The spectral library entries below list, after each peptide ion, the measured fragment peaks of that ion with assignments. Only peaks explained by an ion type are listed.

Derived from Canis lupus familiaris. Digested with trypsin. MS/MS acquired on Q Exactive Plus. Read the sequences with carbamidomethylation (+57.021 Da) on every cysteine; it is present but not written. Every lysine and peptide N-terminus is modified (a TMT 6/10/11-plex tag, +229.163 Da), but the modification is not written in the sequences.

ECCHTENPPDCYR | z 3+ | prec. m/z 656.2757
110.072 65 Imm-H
112.087 4 Imm-R-NH3
133.043 9 Imm-C(cam)
136.075 16 Imm-Y
158.092 5 y1-NH3
175.119 16 y1
230.170 100 cleaved tag
310.140 5 internal PPD
359.211 4 b1
373.119 4 internal PDC
404.177 9 y6 2+
408.669 15 b4 2+
450.190 23 b5-H2O 2+
459.192 19 b5 2+
498.214 20 y3
514.712 9 b6-H2O 2+
519.244 10 b2
523.715 12 b6 2+
571.731 11 b7-H2O 2+
580.737 6 b7 2+
650.264 9 parent-H2O 3+
650.603 12 parent-NH3 3+
651.279 17 a3
679.273 18 b3
710.292 18 y5
788.339 7 a4
790.324 8 y6-NH3
807.345 41 y6
816.331 8 b4
921.378 11 y7
1050.427 7 y8
Est. probability: 99%

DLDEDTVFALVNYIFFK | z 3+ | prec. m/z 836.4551
120.081 100 Imm-F
136.076 14 Imm-Y
157.133 3 internal AL-CO
173.128 1 internal TV-CO
185.128 3 internal AL
185.165 4 internal LV-CO
191.118 4 internal FA-CO
201.124 2 internal TV
213.159 3 internal LV
214.119 8 internal VN
219.113 9 internal FA
219.147 2 internal VF-CO
230.170 23 cleaved tag
233.166 1 internal IF-CO
247.145 2 internal VF
249.159 3 internal YI-CO
250.118 8 internal NY-CO
261.160 1 internal IF
277.155 2 internal YI
278.113 6 internal NY
327.202 3 internal LVN
332.197 2 internal FAL
345.196 3 b1
376.276 32 y1
377.183 4 internal VNY
391.198 5 internal NYI
458.282 3 b2
490.266 1 internal LVNY
523.344 34 y2
573.309 9 b3
670.412 51 y3
702.350 7 b4
783.496 24 y4
817.377 19 b5
890.429 2 a6
900.409 20 b6-H2O
918.425 34 b6
946.561 9 y5
989.501 4 a7
999.484 9 b7-H2O
1017.493 44 b7
1043.573 3 y6-NH3
1060.602 13 y6
1136.569 2 a8
1142.642 2 y7-NH3
1159.670 4 y7
1164.563 11 b8
1235.600 18 b9
1348.675 4 b10
Est. probability: 99%

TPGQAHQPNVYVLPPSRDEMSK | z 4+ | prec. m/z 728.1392
101.071 10 Imm-Q
110.072 100 Imm-H
136.076 91 Imm-Y
186.123 4 internal NV-CO
212.103 26 internal PN
214.118 4 internal NV
230.170 44 cleaved tag
263.139 5 internal VY
266.125 9 internal HQ
311.171 18 internal PNV
331.218 20 b1
376.276 17 y1
411.228 29 b6 2+
474.236 7 internal PNVY
475.256 48 b7 2+
485.289 4 b3
572.285 4 b9-NH3 2+
573.303 5 internal PNVYV
580.799 6 b9 2+
585.355 5 a4
589.803 3 y8 2+
594.349 4 y3
613.351 23 b4
619.292 4 internal PGQAHQ
629.824 7 y9-NH3 2+
630.335 11 b10 2+
638.330 29 y9 2+
656.393 7 a5
684.388 46 b5
694.875 11 y10 2+
711.873 5 b11 2+
723.386 5 y4
723.883 10 parent-NH3 4+
724.136 15 parent-NH3 4+ isotope
724.385 13 parent-NH3 4+ 2nd isotope
744.412 12 y11 2+
821.446 18 b6
825.941 23 y12 2+
875.468 8 y13 2+
932.492 8 y14 2+
949.504 10 b7
981.022 60 y15 2+
1036.553 5 b17 2+
1045.037 3 y16 2+
1258.631 6 y9-NH3
1275.663 13 y9
Est. probability: 99%